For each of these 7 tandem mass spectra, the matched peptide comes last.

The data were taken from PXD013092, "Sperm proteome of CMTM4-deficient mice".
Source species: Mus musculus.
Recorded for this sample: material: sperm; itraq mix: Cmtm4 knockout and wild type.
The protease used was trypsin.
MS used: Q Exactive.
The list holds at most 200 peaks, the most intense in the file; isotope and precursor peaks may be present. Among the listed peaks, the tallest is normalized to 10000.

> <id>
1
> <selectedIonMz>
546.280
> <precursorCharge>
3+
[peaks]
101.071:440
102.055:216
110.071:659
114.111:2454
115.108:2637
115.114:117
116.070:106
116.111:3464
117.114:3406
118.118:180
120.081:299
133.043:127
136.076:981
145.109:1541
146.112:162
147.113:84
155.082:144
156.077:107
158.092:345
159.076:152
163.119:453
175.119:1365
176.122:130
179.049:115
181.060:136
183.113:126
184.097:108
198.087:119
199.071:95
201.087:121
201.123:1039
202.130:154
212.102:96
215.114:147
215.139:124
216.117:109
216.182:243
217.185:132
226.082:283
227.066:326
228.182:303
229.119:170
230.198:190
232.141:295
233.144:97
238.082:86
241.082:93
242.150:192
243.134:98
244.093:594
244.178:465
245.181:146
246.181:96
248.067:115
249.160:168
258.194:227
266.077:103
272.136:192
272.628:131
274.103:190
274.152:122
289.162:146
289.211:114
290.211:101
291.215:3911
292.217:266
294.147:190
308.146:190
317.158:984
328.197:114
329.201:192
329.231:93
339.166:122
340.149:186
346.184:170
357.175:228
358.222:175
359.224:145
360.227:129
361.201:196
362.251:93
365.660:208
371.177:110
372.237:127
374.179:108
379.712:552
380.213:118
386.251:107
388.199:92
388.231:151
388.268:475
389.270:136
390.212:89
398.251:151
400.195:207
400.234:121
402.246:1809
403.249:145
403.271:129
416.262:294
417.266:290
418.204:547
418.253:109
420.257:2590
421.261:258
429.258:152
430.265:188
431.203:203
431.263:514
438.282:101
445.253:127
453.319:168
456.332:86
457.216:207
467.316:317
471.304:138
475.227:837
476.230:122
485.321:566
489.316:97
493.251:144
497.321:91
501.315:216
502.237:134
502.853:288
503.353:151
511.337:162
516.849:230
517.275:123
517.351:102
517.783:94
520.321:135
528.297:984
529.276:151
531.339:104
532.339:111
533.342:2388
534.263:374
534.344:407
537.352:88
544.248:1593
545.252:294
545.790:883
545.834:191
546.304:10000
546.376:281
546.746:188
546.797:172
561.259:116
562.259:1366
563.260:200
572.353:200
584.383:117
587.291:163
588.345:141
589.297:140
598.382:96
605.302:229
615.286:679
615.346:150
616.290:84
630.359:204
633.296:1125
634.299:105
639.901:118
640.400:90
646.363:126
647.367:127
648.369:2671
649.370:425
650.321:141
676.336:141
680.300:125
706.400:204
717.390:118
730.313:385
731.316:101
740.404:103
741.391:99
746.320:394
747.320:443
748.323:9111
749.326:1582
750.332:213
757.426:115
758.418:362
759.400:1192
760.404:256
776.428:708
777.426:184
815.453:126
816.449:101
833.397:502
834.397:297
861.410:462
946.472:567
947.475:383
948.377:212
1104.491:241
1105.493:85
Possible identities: {"[+144.1021]-GDTGSADIQDLEK[+144.1021]": "high, 99%"}
Mods: an iTRAQ 4-plex tag on the N-terminus and an iTRAQ 4-plex tag on K13; Matched intensity: 60%; Bond coverage: 12 of 12; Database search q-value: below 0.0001; Neutral mass: 1635.818 Da
Interpreted peaks: 748.323 b7+; 291.215 y1+; 116.111 reporter; 117.114 reporter; 648.369 y4+; 115.108 reporter; 420.257 y2+; 114.111 reporter; 533.342 y3+; 402.246 y2-H2O+; 544.248 b5-H2O+; 749.326 b7+ 13C; 145.109 cleaved tag; 562.259 b5+; 759.400 y5-NH3+; 633.296 b6+; 201.123 int DI-CO; 317.158 b2+; 475.227 b4+; 776.428 y5+; 615.286 b6-H2O+; 244.093 int QD; 379.712 y5-H2O++; 418.204 b3+; 861.410 b8+; 101.071 immonium Q; 649.370 y4+ 13C; 534.344 y3+ 13C; 730.313 b7-H2O+; 534.263 a5+; 758.418 y5-H2O+; 545.252 b5-H2O+ 13C; 292.217 y1+ 13C; 421.261 y2+ 13C; 760.404 y5-NH3+ 13C; 1104.491 b10+; 605.302 a6+; 357.175 int DIQ; 102.055 immonium E; 750.332 b7+ 13C2; 400.195 b3-H2O+; 457.216 b4-H2O+; 630.359 y4-H2O+; 563.260 b5+ 13C; 242.150 int IQ; 274.103 int DTG; 777.426 y5+ 13C; 118.118 reporter 13C; 229.119 int DI; 146.112 cleaved tag 13C; 202.130 b1+; 159.076 int TG; 289.162 a2+; 403.249 y2-H2O+ 13C; 215.139 int LE-CO; 476.230 b4+ 13C; 380.213 y5-H2O++ 13C; 115.114 reporter; 634.299 b6+ 13C; 731.316 b7-H2O+ 13C; 243.134 int LE; 390.212 a3+; 1105.493 b10+ 13C; 616.290 b6-H2O+ 13C

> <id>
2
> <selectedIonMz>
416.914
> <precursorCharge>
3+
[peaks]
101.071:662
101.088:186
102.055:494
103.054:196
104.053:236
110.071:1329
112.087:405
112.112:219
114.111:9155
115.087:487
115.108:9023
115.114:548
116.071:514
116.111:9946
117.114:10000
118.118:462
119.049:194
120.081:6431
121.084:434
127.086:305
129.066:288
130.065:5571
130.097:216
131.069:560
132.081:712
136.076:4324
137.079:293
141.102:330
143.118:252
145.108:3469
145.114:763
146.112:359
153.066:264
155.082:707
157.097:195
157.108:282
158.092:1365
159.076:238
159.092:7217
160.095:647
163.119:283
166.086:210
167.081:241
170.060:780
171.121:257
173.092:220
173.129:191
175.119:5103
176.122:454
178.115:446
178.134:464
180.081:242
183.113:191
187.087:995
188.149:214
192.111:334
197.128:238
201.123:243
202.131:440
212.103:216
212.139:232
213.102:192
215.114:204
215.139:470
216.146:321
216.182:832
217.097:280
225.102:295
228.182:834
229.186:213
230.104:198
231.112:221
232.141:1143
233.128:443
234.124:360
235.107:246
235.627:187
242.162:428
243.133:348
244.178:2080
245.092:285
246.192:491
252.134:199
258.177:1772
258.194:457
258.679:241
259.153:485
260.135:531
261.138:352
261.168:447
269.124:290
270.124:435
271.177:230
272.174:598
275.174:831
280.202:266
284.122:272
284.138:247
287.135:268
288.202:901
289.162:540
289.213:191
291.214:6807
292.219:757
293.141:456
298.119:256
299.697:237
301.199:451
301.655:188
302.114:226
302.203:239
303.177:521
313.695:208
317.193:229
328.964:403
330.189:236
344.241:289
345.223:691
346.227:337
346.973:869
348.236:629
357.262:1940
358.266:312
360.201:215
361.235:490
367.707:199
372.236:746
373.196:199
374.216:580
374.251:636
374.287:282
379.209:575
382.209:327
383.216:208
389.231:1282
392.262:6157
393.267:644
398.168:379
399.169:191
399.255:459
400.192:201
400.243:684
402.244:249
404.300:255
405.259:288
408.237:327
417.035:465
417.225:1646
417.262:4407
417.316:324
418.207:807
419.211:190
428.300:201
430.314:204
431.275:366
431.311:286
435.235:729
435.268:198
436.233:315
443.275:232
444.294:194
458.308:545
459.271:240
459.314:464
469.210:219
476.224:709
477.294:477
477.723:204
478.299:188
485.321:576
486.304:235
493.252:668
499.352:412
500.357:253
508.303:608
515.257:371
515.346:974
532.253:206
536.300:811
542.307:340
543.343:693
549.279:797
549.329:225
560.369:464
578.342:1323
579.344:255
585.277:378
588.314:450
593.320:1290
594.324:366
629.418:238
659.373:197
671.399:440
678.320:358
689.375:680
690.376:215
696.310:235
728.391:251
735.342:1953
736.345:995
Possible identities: {"[+144.1021]-VLWQWTK[+144.1021]": "high, 99%"}
Mods: an iTRAQ 4-plex tag on the N-terminus and an iTRAQ 4-plex tag on K7; Matched intensity: 44%; Bond coverage: 6 of 6; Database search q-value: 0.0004; Neutral mass: 1247.720 Da
Interpreted peaks: 117.114 reporter; 116.111 reporter; 114.111 reporter; 115.108 reporter; 159.092 immonium W; 291.214 y1+; 392.262 y2+; 145.108 cleaved tag; 244.178 b1+; 357.262 b2+; 578.342 y3+; 515.346 a3+; 216.182 a1+; 292.219 y1+ 13C; 543.343 b3+; 689.375 y4-NH3+; 101.071 immonium Q; 160.095 immonium W 13C; 393.267 y2+ 13C; 374.251 y2-H2O+; 115.114 reporter; 118.118 reporter 13C; 671.399 b4+; 146.112 cleaved tag 13C; 358.266 b2+ 13C; 579.344 y3+ 13C; 690.376 y4-NH3+ 13C

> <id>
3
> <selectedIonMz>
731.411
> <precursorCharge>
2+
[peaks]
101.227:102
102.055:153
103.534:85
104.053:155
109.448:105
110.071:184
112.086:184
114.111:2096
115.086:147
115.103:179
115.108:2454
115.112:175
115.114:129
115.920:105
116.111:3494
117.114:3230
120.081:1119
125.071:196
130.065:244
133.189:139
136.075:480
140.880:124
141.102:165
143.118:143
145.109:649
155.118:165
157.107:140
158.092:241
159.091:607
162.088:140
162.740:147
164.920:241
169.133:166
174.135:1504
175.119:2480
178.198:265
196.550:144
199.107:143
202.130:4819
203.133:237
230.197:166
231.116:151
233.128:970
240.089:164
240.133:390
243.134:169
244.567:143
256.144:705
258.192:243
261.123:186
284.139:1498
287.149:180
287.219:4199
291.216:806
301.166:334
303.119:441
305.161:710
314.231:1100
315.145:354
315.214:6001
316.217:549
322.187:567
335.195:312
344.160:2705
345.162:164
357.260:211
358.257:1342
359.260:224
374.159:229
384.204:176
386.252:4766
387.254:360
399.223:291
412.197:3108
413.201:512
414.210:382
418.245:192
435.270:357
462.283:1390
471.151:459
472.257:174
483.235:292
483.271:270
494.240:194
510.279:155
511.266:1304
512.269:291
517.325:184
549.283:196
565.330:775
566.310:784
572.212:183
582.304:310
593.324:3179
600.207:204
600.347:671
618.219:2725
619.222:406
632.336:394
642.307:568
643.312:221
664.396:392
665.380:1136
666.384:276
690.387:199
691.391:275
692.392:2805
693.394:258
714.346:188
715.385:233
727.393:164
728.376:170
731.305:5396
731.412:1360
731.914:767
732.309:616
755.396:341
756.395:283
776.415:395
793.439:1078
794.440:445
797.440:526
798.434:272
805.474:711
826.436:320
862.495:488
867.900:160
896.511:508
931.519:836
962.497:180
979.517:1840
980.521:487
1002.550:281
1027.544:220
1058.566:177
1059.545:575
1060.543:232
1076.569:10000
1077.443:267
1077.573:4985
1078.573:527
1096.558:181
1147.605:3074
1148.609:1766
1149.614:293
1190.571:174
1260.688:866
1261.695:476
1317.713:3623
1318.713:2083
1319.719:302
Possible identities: {"[+144.1021]-GIAPWQVMLFR": "high, 99%"}
Mods: an iTRAQ 4-plex tag on the N-terminus; Matched intensity: 65%; Bond coverage: 10 of 10; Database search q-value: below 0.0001; Neutral mass: 1460.807 Da
Interpreted peaks: 1076.569 y8+; 315.214 b2+; 1077.573 y8+ 13C; 202.130 b1+; 386.252 b3+; 287.219 a2+; 116.111 reporter; 117.114 reporter; 412.197 int PWQ; 1147.605 y9+; 175.119 y1+; 115.108 reporter; 114.111 reporter; 979.517 y7+; 1148.609 y9+ 13C; 174.135 a1+; 284.139 int PW; 731.412 precursor++; 358.257 a3+; 511.266 int PWQV; 665.380 y5+; 120.081 immonium F; 793.439 y6+; 1260.688 y10+; 566.310 y4+; 731.914 precursor++ 13C; 305.161 y2-NH3+; 256.144 int PW-CO; 145.109 cleaved tag; 159.091 immonium W; 1059.545 y8-NH3+; 642.307 int PWQVM; 322.187 y2+; 316.217 b2+ 13C; 1078.573 y8+ 13C2; 797.440 b6+; 413.201 int PWQ 13C; 896.511 b7+; 980.521 y7+ 13C; 1261.695 y10+ 13C; 794.440 y6+ 13C; 776.415 y6-NH3+; 414.210 int WQV; 387.254 b3+ 13C; 435.270 y3+; 315.145 int WQ; 1149.614 y9+ 13C2; 483.235 int APWQ; 512.269 int PWQV 13C; 666.384 y5+ 13C; 158.092 y1-NH3+; 203.133 b1+ 13C; 1060.543 y8-NH3+ 13C; 359.260 a3+ 13C; 643.312 int PWQVM 13C; 1027.544 b8+; 549.283 y4-NH3+; 418.245 y3-NH3+; 112.086 immonium R-NH3; 287.149 int WQ-CO; 962.497 y7-NH3+; 115.103 reporter; 115.112 reporter; 472.257 int QVML; 104.053 immonium M; 231.116 int VM; 157.107 y1-H2O+; 115.114 reporter

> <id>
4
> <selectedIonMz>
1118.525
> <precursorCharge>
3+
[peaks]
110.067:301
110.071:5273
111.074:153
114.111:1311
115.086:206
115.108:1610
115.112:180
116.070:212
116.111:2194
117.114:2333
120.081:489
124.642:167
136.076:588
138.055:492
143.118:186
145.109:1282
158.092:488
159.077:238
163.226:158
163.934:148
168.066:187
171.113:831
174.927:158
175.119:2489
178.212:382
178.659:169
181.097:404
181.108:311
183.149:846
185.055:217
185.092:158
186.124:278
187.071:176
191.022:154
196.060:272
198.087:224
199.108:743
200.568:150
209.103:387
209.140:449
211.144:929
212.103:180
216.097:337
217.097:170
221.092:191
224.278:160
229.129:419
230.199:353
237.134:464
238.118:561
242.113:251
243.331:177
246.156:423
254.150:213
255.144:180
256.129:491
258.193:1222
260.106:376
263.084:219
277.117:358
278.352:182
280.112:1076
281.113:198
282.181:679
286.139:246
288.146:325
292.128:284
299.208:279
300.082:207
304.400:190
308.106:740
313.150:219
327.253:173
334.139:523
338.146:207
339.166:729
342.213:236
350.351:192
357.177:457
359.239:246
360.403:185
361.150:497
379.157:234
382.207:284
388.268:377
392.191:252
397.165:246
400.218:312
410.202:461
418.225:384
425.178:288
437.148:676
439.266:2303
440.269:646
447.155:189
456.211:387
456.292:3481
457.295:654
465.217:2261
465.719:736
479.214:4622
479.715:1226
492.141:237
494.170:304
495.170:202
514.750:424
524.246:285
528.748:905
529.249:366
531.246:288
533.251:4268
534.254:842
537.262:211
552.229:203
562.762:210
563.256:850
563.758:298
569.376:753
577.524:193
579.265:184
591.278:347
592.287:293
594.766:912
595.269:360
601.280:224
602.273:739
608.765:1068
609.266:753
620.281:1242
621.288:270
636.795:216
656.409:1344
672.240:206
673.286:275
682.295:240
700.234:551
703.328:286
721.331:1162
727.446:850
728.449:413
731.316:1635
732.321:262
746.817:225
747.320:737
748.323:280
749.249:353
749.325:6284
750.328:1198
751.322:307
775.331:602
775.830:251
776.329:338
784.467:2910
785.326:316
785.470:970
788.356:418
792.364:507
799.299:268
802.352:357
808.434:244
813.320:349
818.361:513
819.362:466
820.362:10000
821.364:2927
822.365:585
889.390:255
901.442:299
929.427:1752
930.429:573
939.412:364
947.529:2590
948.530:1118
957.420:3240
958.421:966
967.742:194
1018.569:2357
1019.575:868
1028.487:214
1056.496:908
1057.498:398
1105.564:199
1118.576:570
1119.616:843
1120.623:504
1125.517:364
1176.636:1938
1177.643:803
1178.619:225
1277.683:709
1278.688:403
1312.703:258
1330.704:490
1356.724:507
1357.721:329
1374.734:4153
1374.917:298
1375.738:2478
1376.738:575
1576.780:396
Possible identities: {"[+144.1021]-LC[+57.0215]DSEAHVC[+57.0215]FEGLDSDPTGTAYGASIPLAR": "high, 99%"}
Mods: an iTRAQ 4-plex tag on the N-terminus, carbamidomethylation on C2 and carbamidomethylation on C9; Matched intensity: 81%; Bond coverage: 26 of 29; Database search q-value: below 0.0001; Neutral mass: 3352.553 Da
Interpreted peaks: 820.362 b6+; 749.325 b5+; 110.071 immonium H; 479.214 b7++; 533.251 b3+; 1374.734 y14+; 456.292 y4+; 957.420 b7+; 821.364 b6+ 13C; 784.467 y8+; 947.529 y9+; 175.119 y1+; 1375.738 y14+ 13C; 1018.569 y10+; 117.114 reporter; 439.266 y4-NH3+; 116.111 reporter; 1176.636 y12+; 929.427 a7+; 731.316 b5-H2O+; 115.108 reporter; 656.409 y6+; 114.111 reporter; 145.109 cleaved tag; 620.281 b4+; 479.715 b7++ 13C; 258.193 b1+; 750.328 b5+ 13C; 721.331 a5+; 948.530 y9+ 13C; 280.112 int C[+57.0215]F-CO; 608.765 b9++; 785.470 y8+ 13C; 958.421 b7+ 13C; 211.144 int IP; 1056.496 b8+; 528.748 b8++; 1019.575 y10+ 13C; 727.446 y7+; 183.149 int IP-CO; 534.254 b3+ 13C; 171.113 int GL; 1177.643 y12+ 13C; 569.376 y5+; 609.266 b9++ 13C; 199.108 int PT; 308.106 int C[+57.0215]F; 602.273 b4-H2O+; 1277.683 y13+; 282.181 int PLA; 437.148 int C[+57.0215]FE; 457.295 y4+ 13C; 440.269 y4-NH3+ 13C; 775.331 b12++; 136.076 immonium Y; 822.365 b6+ 13C2; 1376.738 y14+ 13C2; 930.429 a7+ 13C; 238.118 int PTG-H2O; 334.139 int FEG; 1356.724 y14-H2O+; 792.364 a6+; 256.129 int PTG; 120.081 immonium F; 158.092 y1-NH3+; 237.134 int HV; 357.177 int PTGT; 209.140 int HV-CO; 246.156 y2+; 229.129 y2-NH3+; 728.449 y7+ 13C; 181.097 int PT-H2O; 1278.688 y13+ 13C; 1057.498 b8+ 13C; 209.103 int AH; 418.225 b2+; 260.106 int VC[+57.0215]; 529.249 b8++ 13C; 939.412 b7-H2O+; 277.117 int FE; 802.352 b6-H2O+; 230.199 a1+; 591.278 int PTGTAY; 776.329 b12++ 13C2; 216.097 int GAS; 1357.721 y14-H2O+ 13C; 181.108 int AH-CO; 494.170 int C[+57.0215]FEG; 592.287 a4+; 425.178 int SEAH; 292.128 int AYG; 673.286 b10-H2O++; 621.288 b4+ 13C; 732.321 b5-H2O+ 13C; 889.390 b14++; 775.830 b12++ 13C; 286.139 int GLD; 359.239 y3+; 397.165 int HVC[+57.0215]; 682.295 b10++; 159.077 int TG; 492.141 int C[+57.0215]DSE; 342.213 y3-NH3+; 746.817 b11++; 198.087 int GAS-H2O; 1028.487 a8+; 338.146 int EAH; 495.170 int C[+57.0215]FEG 13C; 281.113 int C[+57.0215]F-CO 13C; 221.092 int YG; 143.118 int GL-CO; 115.112 reporter; 187.071 int EG; 111.074 immonium H 13C

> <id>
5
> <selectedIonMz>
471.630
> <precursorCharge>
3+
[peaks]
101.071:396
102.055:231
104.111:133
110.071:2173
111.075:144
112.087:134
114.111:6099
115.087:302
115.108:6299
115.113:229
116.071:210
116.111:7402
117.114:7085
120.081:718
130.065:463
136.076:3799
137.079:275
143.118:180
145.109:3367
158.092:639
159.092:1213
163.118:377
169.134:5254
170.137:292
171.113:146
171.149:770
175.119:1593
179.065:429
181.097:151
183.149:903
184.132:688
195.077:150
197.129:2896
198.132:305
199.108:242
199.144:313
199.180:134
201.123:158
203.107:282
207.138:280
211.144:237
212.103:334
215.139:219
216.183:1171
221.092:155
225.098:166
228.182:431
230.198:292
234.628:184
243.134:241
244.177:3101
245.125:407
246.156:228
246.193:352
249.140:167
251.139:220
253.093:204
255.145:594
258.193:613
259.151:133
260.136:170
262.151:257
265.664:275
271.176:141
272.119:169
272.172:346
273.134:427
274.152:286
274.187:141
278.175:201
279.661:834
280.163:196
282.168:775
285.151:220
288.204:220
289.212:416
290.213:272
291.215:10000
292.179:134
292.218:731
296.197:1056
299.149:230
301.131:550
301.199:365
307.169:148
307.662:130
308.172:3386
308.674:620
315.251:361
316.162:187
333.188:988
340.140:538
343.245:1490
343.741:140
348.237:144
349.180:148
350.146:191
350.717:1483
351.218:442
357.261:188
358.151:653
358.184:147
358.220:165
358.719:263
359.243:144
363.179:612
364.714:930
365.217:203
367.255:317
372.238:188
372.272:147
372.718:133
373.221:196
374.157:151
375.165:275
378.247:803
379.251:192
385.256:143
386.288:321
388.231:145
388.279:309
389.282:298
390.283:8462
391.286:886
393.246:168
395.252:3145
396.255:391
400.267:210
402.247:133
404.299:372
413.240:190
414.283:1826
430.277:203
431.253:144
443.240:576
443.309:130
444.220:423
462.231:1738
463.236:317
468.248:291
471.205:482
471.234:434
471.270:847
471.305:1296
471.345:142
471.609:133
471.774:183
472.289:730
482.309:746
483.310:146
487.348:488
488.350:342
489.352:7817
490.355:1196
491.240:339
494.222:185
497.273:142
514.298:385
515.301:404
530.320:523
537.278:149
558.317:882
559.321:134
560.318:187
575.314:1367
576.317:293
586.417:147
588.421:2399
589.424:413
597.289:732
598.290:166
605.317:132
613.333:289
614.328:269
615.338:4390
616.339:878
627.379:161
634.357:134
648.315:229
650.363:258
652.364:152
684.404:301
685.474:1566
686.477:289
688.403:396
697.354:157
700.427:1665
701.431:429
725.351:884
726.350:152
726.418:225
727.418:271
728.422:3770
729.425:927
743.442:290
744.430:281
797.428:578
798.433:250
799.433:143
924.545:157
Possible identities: {"[+144.1021]-LHYGLPVVVK[+144.1021]": "fairly high, 90%"}
Mods: an iTRAQ 4-plex tag on the N-terminus and an iTRAQ 4-plex tag on K10; Matched intensity: 67%; Bond coverage: 9 of 9; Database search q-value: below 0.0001; Neutral mass: 1411.868 Da
Interpreted peaks: 291.215 y1+; 390.283 y2+; 489.352 y3+; 116.111 reporter; 117.114 reporter; 115.108 reporter; 114.111 reporter; 169.134 int PV-CO; 615.338 b4+; 136.076 immonium Y; 728.422 b5+; 308.172 b4++; 145.109 cleaved tag; 395.252 b2+; 197.129 int PV; 588.421 y4+; 110.071 immonium H; 700.427 a5+; 685.474 y5+; 490.355 y3+ 13C; 296.197 int PVV; 364.714 b5++; 729.425 b5+ 13C; 183.149 int LP-CO; 391.286 y2+ 13C; 558.317 b3+; 616.339 b4+ 13C; 279.661 b3++; 171.149 int VV-CO; 292.218 y1+ 13C; 358.151 int HYG; 308.674 b4++ 13C; 258.193 b1+; 301.131 int HY; 530.320 a3+; 471.234 int HYGL; 701.431 a5+ 13C; 273.134 int HY-CO; 589.424 y4+ 13C; 396.255 b2+ 13C; 367.255 a2+; 199.144 int VV; 198.132 int PV 13C; 230.198 a1+; 170.137 int PV-CO 13C; 686.477 y5+ 13C; 137.079 immonium Y 13C; 211.144 int LP; 115.113 reporter; 365.217 b5++ 13C; 280.163 b3++ 13C; 413.240 b6++; 143.118 int GL-CO; 924.545 b7+; 221.092 int YG; 372.272 y2-H2O+; 171.113 int GL; 111.075 immonium H 13C; 471.345 y3-H2O+; 274.187 y1-NH3+; 559.321 b3+ 13C

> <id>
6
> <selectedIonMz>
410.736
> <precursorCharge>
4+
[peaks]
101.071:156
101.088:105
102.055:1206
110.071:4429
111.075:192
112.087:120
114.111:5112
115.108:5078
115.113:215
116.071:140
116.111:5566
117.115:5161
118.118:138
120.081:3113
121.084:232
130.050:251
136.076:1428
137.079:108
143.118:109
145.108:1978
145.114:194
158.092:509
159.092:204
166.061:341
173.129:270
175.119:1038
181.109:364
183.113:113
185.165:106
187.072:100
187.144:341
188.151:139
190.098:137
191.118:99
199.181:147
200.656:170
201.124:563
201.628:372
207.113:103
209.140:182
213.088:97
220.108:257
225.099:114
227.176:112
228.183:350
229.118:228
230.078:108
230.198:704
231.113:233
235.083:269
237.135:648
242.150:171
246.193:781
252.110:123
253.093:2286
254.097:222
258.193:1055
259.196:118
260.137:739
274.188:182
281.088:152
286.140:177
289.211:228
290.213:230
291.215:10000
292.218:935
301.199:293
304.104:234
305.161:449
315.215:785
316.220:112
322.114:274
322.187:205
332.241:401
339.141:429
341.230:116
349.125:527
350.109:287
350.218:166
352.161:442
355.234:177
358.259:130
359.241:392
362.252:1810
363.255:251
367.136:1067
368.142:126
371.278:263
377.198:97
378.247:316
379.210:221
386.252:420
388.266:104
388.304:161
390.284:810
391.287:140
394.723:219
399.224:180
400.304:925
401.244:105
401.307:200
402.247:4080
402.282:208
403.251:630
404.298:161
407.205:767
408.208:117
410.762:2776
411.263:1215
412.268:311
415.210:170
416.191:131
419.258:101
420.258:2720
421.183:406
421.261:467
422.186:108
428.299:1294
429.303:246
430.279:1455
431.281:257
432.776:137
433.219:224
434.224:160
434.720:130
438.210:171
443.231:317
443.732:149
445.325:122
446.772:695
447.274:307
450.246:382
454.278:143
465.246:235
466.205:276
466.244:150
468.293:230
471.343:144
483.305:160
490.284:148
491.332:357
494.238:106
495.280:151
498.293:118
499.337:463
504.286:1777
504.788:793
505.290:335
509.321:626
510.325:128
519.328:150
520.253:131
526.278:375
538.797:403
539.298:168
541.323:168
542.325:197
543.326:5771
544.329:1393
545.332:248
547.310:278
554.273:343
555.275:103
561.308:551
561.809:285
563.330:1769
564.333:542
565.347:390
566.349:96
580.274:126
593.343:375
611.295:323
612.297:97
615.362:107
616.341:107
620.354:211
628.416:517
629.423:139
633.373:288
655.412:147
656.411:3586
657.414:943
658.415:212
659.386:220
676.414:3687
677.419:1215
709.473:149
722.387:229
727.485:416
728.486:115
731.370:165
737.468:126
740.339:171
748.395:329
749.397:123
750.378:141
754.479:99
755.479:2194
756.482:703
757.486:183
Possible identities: {"[+144.1021]-IGIDLVHDNVEK[+144.1021]": "high, 99%"}
Mods: an iTRAQ 4-plex tag on the N-terminus and an iTRAQ 4-plex tag on K12; Matched intensity: 64%; Bond coverage: 11 of 11; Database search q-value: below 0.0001; Neutral mass: 1638.915 Da
Interpreted peaks: 291.215 y1+; 543.326 b4+; 116.111 reporter; 117.115 reporter; 114.111 reporter; 115.108 reporter; 110.071 immonium H; 402.247 y2-H2O+; 656.411 b5+; 420.258 y2+; 253.093 int HD; 755.479 b6+; 145.108 cleaved tag; 504.286 b8++; 544.329 b4+ 13C; 428.299 b3+; 102.055 immonium E; 367.136 int HDN; 258.193 b1+; 657.414 b5+ 13C; 292.218 y1+ 13C; 400.304 a3+; 504.788 b8++ 13C; 315.215 b2+; 230.198 a1+; 756.482 b6+ 13C; 446.772 b7++; 237.135 int VH; 403.251 y2-H2O+ 13C; 201.124 int ID-CO; 561.308 b9++; 628.416 a5+; 421.261 y2+ 13C; 352.161 int VHD; 727.485 a6+; 505.290 b8++ 13C2; 748.395 y5+; 443.231 y6++; 447.274 b7++ 13C; 633.373 y4+; 561.809 b9++ 13C; 547.310 precursor+++; 466.205 int VHDN; 545.332 b4+ 13C2; 429.303 b3+ 13C; 465.246 int DLVH; 229.118 int ID; 254.097 int HD 13C; 115.113 reporter; 658.415 b5+ 13C2; 401.307 a3+ 13C; 111.075 immonium H 13C; 757.486 b6+ 13C2; 274.188 y1-NH3+; 209.140 int VH-CO; 399.224 int GIDL; 286.140 int GID; 350.218 int LVH; 731.370 y5-NH3+; 495.280 b8-H2O++; 519.328 y3+; 443.732 y6++ 13C; 629.423 a5+ 13C; 118.118 reporter 13C; 434.720 y6-NH3++; 737.468 b6-H2O+; 368.142 int HDN 13C; 749.397 y5+ 13C; 259.196 b1+ 13C; 728.486 a6+ 13C; 225.099 int HD-CO; 316.220 b2+ 13C; 230.078 int DN; 615.362 y4-H2O+; 616.341 y4-NH3+

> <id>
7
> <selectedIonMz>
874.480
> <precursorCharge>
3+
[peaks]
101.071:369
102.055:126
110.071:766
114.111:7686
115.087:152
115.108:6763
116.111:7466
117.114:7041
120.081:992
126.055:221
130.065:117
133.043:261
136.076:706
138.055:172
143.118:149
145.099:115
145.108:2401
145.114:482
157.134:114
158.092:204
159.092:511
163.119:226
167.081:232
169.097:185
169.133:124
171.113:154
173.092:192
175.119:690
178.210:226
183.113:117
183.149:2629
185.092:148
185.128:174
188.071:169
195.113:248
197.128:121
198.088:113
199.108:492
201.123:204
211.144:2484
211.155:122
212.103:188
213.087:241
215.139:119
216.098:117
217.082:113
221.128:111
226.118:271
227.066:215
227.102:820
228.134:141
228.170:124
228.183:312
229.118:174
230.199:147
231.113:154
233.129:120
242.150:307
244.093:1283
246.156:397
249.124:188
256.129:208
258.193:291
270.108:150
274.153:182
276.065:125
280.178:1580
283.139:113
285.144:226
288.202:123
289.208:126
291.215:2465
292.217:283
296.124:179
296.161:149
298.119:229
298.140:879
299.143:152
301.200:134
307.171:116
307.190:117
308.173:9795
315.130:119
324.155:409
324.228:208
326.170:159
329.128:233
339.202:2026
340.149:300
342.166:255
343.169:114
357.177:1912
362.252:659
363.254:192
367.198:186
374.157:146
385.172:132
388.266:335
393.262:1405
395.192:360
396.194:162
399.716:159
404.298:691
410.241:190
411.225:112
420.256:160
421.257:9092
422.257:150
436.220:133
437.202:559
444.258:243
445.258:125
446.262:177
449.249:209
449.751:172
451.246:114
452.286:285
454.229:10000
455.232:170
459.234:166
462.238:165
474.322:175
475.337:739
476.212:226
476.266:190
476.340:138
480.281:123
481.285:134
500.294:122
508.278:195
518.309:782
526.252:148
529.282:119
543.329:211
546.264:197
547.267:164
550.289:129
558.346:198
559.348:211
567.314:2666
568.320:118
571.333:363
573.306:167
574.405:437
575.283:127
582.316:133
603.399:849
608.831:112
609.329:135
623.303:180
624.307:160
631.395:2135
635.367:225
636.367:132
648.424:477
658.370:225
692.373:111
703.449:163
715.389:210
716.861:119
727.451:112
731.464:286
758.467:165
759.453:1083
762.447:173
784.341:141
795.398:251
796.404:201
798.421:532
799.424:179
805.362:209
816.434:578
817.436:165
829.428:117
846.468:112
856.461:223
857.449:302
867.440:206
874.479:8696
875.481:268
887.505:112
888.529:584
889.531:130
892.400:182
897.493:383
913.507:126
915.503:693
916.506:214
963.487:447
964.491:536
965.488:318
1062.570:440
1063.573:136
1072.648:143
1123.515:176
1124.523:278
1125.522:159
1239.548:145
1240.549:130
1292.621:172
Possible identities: {"[+144.1021]-IGQGASGTVFTATDVALGQEVAIK[+144.1021]": "fairly high, 90%"}
Mods: an iTRAQ 4-plex tag on the N-terminus and an iTRAQ 4-plex tag on K24; Matched intensity: 32%; Bond coverage: 15 of 23; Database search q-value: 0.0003; Neutral mass: 2620.418 Da
Interpreted peaks: 114.111 reporter; 116.111 reporter; 117.114 reporter; 115.108 reporter; 291.215 y1+; 145.108 cleaved tag; 120.081 immonium F; 475.337 y3+; 915.503 b9+; 404.298 y2+; 888.529 y7+; 816.434 b8+; 798.421 b8-H2O+; 1062.570 b10+; 574.405 y4+; 897.493 b9-H2O+; 101.071 immonium Q; 571.333 b5+; 258.193 b1+; 292.217 y1+ 13C; 658.370 b6+; 635.367 y11-NH3++; 916.506 b9+ 13C; 715.389 b7+; 799.424 b8-H2O+ 13C; 817.436 b8+ 13C; 703.449 y5+; 230.199 a1+; 1072.648 y9+; 476.340 y3+ 13C; 1063.573 b10+ 13C; 889.531 y7+ 13C; 102.055 immonium E; 500.294 b4+; 887.505 a9+